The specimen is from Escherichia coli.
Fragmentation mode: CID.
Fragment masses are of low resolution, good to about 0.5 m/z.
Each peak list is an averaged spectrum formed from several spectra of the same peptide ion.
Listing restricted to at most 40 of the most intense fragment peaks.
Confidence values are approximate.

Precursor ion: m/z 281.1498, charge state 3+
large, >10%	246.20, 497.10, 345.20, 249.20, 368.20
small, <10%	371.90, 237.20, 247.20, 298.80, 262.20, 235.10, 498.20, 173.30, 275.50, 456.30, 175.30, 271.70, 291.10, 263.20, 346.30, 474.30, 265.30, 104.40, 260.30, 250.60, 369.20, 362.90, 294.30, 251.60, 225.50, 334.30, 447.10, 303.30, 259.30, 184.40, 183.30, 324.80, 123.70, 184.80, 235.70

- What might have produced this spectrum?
  VHMEVAR
Match confidence: 99%

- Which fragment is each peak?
  246.20: y2
345.20: y3
474.30: y4
303.30: y5^2+
371.90: y6^2+
237.20: b2
368.20: b3
497.10: b4
249.20: b4^2+
298.80: b5^2+
334.30: b6^2+
456.30: y4-H2O
369.20: b3 isotope
498.20: b4 isotope

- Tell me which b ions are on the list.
  b2, b3, b4, b5 and b6.

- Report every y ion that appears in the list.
  y2, y3, y4, y5 and y6.

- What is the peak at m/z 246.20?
  The peak at m/z 246.20 belongs to y2, i.e. the last 2 residues (AR), charge 1+.

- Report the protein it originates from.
  4-hydroxy-3-methylbut-2-enyl diphosphate reductase (ispH, P62623), residues 102 to 108.